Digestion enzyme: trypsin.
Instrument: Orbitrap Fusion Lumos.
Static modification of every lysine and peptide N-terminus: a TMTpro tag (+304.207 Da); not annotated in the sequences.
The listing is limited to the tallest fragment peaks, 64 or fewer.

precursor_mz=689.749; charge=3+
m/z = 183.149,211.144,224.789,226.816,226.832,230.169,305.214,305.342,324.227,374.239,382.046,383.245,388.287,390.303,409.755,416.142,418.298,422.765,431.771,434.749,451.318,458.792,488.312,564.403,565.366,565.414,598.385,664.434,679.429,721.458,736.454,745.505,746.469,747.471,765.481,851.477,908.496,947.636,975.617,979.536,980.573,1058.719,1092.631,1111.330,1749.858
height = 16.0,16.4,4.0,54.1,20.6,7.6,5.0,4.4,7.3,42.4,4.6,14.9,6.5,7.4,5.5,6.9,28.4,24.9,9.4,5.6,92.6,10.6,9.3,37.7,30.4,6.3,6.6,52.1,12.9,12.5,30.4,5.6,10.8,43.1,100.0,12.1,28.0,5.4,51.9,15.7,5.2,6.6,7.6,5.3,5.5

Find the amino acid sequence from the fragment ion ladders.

The precursor sits at m/z 689.749 with charge 3+, so the neutral mass is 2066.225 Da.

Starting from water plus a proton (19.018), the y series reads from the C-terminus:
y1 451.318: +432.300 = K(+304.21)
y2 564.403: +113.085 = L/I
y3 679.429: +115.026 = D
y4 736.454: +57.025 = G
y5 851.477: +115.023 = perhaps D
y6 908.496: +57.019 = G
y7 979.536: +71.040 = A
Delta (MH+ - last y): 1087.70 = a gap of unknown composition

b series read N-terminus first; origin at a proton (1.007):
b1 418.298: +417.291 = L/I with the terminal +304.21
b2 565.366: +147.068 = F
b3 664.434: +99.068 = V
b4 765.481: +101.047 = T
b6 975.617: +210.136 = a gap that may be L/I + P (this step gives no order)

Joining the ladders at b 975.617 and y 979.536: 113.09 = L/I

What the steps support is LFVT<gap 210.136>LAG<gap 115.023>GDLK; they leave the rest open. Each L may be isoleucine.

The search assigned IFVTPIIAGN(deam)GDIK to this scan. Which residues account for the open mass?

210.136: PI, 210.137 by calculation
115.023: N(deam), 115.027 by calculation
The peptide's calculated mass is 2066.227 Da.

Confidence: confident
Fragment assignments:
183.15 → int(PI-CO)
211.14 → int(PI)
305.21 → intact tag
324.23 → int(PII)
390.30 → a1
418.30 → b1
451.32 → y1
564.40 → y2
565.37 → b2
664.43 → b3
679.43 → y3
736.45 → y4
747.47 → b4-H2O
765.48 → b4
851.48 → y5
908.50 → y6
975.62 → b6
979.54 → y7